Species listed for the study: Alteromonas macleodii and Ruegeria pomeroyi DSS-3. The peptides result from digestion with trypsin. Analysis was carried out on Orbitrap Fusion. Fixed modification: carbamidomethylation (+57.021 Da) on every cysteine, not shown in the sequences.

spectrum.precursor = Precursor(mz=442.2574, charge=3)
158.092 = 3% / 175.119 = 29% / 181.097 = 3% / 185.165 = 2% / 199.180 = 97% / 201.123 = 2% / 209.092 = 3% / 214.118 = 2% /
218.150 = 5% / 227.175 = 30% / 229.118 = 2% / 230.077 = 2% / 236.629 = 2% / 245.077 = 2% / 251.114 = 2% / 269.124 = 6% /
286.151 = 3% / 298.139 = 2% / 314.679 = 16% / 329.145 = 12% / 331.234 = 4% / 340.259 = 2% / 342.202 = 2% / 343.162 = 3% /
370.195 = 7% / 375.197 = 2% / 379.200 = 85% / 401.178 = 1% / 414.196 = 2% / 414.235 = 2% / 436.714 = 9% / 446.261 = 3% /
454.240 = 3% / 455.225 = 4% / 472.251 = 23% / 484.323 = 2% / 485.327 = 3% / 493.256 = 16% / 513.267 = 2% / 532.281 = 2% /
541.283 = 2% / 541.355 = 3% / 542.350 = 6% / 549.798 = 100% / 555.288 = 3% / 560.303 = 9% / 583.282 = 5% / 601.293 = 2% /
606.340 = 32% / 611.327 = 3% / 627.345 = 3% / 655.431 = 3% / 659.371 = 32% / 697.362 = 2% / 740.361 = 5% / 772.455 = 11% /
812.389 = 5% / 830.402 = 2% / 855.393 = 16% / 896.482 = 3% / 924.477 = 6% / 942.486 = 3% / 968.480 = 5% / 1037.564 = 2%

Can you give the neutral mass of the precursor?
1323.750 Da, from (m/z − 1.00728) × 3.

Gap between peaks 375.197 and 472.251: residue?
The separation is 97.054, consistent with proline (P) at residue mass 97.053.

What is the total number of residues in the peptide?
A total of 11 residues.

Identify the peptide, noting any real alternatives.
IILIDERPAER (confident, 99%)

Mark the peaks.
158.09 y1-NH3, 175.12 y1, 199.18 a2, 201.12 internal ID-CO, 227.18 b2, 229.12 internal ID, 236.63 y4^2, 245.08 internal DE, 286.15 y2-H2O, 298.14 internal PAE, 314.68 y5^2, 340.26 b3, 342.20 internal LID, 370.20 y6-H2O^2, 375.20 y3, 379.20 y6^2, 401.18 internal DER, 436.71 y7^2, 454.24 y4-H2O, 455.23 y4-NH3, 472.25 y4, 493.26 y8^2, 541.28 y9-NH3^2, 549.80 y9^2, 606.34 y10^2, 611.33 y5-NH3, 740.36 y6-NH3, 855.39 y7-NH3, 968.48 y8-NH3

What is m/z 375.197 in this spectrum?
mz=375.197; ion=y3; description=the last 3 residues (AER), charge 1+